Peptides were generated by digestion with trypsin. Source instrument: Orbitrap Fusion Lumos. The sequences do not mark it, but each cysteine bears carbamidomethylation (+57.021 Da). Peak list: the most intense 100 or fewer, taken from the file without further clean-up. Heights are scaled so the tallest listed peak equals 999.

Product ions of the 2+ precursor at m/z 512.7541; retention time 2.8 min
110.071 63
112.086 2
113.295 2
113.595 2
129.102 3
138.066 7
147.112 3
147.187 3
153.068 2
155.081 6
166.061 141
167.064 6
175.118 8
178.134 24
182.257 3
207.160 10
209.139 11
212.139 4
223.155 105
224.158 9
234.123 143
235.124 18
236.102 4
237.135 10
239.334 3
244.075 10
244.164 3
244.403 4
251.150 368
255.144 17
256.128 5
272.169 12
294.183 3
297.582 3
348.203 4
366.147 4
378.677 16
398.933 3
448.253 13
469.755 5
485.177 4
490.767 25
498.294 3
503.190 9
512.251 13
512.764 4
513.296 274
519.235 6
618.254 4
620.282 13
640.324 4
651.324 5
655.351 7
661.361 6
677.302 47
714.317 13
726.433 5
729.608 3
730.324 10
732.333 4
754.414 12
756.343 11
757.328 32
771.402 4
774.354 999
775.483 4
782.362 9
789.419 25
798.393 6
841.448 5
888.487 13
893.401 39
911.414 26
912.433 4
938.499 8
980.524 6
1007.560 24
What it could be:
  LHPGTSCPR (confidence 99%)
Elemental formula: C42H69N15O13S
Monoisotopic mass: 1023.4920 Da
Share of listed intensity explained: 65%
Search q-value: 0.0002
Order taken from the database: S6-C7
Peak labels: y1 at 175.118; y2 at 272.169; y4 at 519.235; y5 at 620.282; y6 at 677.302; y7 at 774.354; y8 at 911.414; b2 at 251.150; b3 at 348.203; y2-17 at 255.144; y7-18 at 756.343; y7-17 at 757.328; y7-18^2+ at 378.677; y8-18 at 893.401; a2 at 223.155; int PG at 155.081; int PGT at 256.128; int PGTSC at 503.190; immonium H at 110.071; immonium R-17 at 112.086; a2 13C at 224.158